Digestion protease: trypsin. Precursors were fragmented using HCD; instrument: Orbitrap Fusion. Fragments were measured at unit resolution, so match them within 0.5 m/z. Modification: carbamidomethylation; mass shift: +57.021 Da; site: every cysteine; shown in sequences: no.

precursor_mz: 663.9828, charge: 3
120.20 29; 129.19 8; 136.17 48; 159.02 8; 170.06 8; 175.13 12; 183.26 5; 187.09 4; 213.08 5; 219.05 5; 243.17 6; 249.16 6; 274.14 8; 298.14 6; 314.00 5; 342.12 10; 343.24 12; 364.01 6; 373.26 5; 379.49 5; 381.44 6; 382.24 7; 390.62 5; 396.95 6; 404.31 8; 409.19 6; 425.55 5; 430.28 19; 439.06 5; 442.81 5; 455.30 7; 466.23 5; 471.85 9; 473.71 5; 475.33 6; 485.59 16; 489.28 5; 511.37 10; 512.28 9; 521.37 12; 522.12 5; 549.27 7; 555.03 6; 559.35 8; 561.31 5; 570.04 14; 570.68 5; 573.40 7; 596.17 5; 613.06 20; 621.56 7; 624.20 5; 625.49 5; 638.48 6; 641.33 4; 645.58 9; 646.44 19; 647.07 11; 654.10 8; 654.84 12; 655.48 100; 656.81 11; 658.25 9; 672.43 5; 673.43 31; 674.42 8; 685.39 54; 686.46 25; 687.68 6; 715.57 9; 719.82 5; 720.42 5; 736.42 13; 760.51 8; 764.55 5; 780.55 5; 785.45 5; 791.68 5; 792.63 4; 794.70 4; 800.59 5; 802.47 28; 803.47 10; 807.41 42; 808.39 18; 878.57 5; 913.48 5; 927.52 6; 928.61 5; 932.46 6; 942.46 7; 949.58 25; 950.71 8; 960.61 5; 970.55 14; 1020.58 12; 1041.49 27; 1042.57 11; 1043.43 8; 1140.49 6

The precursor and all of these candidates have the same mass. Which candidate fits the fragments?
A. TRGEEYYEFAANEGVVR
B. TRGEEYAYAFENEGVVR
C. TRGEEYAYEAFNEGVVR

It is B, TRGEEYAYAFENEGVVR. In terms of matched b and y ions, the counts are 12 for A, 21 for B and 16 for C.

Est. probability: 0.99
Annotation:
- 120.20: imm(F)
- 136.17: imm(Y)
- 175.13: y1
- 373.26: y3
- 430.28: y4
- 475.33: y8++
- 485.59: b8++
- 521.37: b9++
- 559.35: y5
- 573.40: b5
- 655.48: y6-H2O
- 658.25: precursor-H2O+++
- 673.43: y6
- 674.42: y6 M+1
- 736.42: b6
- 785.45: y7-NH3
- 802.47: y7
- 803.47: y7 M+1
- 807.41: b7
- 808.39: b7 M+1
- 949.58: y8
- 950.71: y8 M+1
- 970.55: b8
- 1020.58: y9
- 1041.49: b9
- 1042.57: b9 M+1